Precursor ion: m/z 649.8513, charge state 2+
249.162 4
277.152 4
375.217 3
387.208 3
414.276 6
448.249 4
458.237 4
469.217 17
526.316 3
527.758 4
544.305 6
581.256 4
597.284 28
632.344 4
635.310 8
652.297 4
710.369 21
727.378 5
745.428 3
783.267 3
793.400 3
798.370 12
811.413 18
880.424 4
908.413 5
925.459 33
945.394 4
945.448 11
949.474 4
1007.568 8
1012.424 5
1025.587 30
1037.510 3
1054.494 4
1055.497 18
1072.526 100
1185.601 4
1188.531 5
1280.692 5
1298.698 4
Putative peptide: IIFNTLQMYR - confident
PTMs: none
Molecular formula: C60H95N15O15S
Calculated mass: 1297.6853 Da
Error: +2.1 ppm
Intensity explained: 60%
Protein: L-proline dehydrogenase (SAMN05444388_11539, A0A1M6TKJ6)
Taxon: Flavobacterium johnsoniae
Measured neutral mass: 1297.688 Da
Fragment assignments:
469.22 y3
527.76 y8-H2O++
597.28 y4
710.37 y5
793.40 y6-H2O
811.41 y6
925.46 y7
1055.50 y8-NH3
1072.53 y8
1185.60 y9
1298.70 precursor

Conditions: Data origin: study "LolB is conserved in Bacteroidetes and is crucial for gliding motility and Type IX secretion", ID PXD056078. The biological material was derived from Flavobacterium johnsoniae. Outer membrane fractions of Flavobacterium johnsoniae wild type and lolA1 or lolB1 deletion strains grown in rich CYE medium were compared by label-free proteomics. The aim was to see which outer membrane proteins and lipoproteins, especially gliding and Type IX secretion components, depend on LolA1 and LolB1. Digested with trypsin. Instrument of acquisition: timsTOF Pro.